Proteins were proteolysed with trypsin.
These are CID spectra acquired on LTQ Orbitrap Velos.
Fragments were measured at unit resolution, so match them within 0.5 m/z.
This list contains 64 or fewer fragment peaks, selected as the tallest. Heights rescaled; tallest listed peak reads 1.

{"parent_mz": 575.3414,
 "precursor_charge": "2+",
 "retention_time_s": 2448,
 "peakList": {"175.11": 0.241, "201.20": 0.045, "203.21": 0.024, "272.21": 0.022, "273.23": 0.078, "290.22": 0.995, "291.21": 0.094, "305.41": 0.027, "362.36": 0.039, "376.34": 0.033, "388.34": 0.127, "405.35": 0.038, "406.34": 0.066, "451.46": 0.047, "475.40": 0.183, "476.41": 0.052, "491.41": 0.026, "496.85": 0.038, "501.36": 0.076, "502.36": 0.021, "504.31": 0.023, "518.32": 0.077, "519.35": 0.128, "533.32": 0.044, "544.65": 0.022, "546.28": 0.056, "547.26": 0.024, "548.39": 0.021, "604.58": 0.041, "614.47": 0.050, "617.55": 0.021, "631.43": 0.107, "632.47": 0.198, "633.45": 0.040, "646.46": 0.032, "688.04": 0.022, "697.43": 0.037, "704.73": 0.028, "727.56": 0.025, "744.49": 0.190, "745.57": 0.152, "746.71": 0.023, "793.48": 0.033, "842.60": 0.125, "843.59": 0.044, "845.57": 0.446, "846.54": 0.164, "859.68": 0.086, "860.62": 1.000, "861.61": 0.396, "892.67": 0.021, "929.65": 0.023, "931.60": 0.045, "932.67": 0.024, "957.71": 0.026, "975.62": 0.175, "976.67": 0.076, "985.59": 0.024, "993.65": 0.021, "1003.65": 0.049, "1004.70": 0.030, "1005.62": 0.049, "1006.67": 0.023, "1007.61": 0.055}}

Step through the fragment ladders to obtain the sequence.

For the precursor at m/z 575.3414 in charge state 2+, the neutral mass is 1148.668 Da.

The y ladder begins at 19.018 (water plus a proton) and is read from the C-terminus:
y1 175.11: +156.09 = R
y2 290.22: +115.11 = D
y3 405.35: +115.13 = D
y4 518.32: +112.97 = L/I
y5 631.43: +113.11 = L/I
y6 744.49: +113.06 = L/I
Difference between MH+ and the last y ion: 405.19 = T with the terminal +304.21

Here is the b series, read from the N-terminus and starting from a proton (1.007):
b1 406.34: +405.33 = T with the terminal +304.21
b2 519.35: +113.01 = L/I
b3 632.47: +113.12 = L/I
b4 745.57: +113.10 = L/I
b5 860.62: +115.05 = D
b6 975.62: +115.00 = D
End of the b ladder to MH+ - H2O: 156.04 = R

The peptide (itraq8)-TLIIDDR is the match, with a theoretical mass of 1148.671 Da. Telling L from I takes more than these masses.

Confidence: confident
Peaks accounted for:
175.11 → y1
272.21 → y2-H2O
273.23 → y2-NH3
290.22 → y2
405.35 → y3
406.34 → b1
491.41 → a2
518.32 → y4
519.35 → b2
604.58 → a3
631.43 → y5
632.47 → b3
633.45 → b3 13C
727.56 → b4-H2O
744.49 → y6
745.57 → b4
746.71 → b4 13C
842.60 → b5-H2O
843.59 → b5-H2O 13C
860.62 → b5
861.61 → b5 13C
957.71 → b6-H2O
975.62 → b6
976.67 → b6 13C